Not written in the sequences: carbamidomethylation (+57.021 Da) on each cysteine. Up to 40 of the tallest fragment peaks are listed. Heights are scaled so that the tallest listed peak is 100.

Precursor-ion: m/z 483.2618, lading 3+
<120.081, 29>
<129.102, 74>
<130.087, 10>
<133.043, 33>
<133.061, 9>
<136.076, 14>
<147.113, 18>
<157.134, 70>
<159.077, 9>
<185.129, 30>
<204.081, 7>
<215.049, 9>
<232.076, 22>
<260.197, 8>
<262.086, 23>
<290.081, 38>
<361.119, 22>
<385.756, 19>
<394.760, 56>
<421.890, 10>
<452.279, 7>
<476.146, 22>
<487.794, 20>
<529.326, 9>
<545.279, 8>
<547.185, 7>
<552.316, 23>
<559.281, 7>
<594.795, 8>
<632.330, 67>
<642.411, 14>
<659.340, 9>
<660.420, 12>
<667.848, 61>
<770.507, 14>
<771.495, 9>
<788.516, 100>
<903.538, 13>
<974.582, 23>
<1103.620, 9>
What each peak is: 147.11: y1 +K, 260.20: y2 +L, 788.52: y6, 394.76: y6++, 903.54: y7 +D, 452.28: y7++, 974.58: y8 +A, 487.79: y8++, 1103.62: y9 +E, 552.32: y9++, 632.33: y10++ +C, 421.89: y10+++, 667.85: y11++ +A, 185.13: b2 +LA, 594.80: b10++, 129.10: y1-H2O, 130.09: y1-NH3, 771.50: y6-NH3, 659.34: y11-NH3++, 157.13: a2, 204.08: AC-CO internal, 232.08: AC internal, 262.09: CE-CO internal, 290.08: CE internal, 361.12: ACE internal, 476.15: CEAD internal, 529.33: PFRK internal, 642.41: PFRKL internal, 120.08: immonium F, 133.04: immonium C(cam)
Likeliest peptide: LACEADPFRKLK - 0.99
Chemical formula: C64H106N18O18S; Theoretical neutral mass: 1446.7653 Da; Precursor error: -1.2 ppm; Explained intensity: 89%; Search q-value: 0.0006; Protein match: Ankyrin repeat domain-containing protein 17 isoform X1 (LOC113496677, A0A7E5VUF2); Protein positions: 646-657; Species: Trichoplusia ni; Neutral mass: 1446.764 Da; Cleavage: one end was not made by the enzyme; Order not fixed by the main ion series: P7-K10

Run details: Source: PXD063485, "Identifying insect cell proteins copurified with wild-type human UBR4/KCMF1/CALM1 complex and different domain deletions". The sample derives from Trichoplusia ni. Conditions of this sample: strain: High Five cells; material: purified recombinant human UBR4/KCMF1/CALM1 complex with copurified insect proteins; extract: HisTrap affinity and size-exclusion purification. Protease used: Asp-N. Spectra were recorded on Orbitrap Exploris 480 using HCD fragmentation.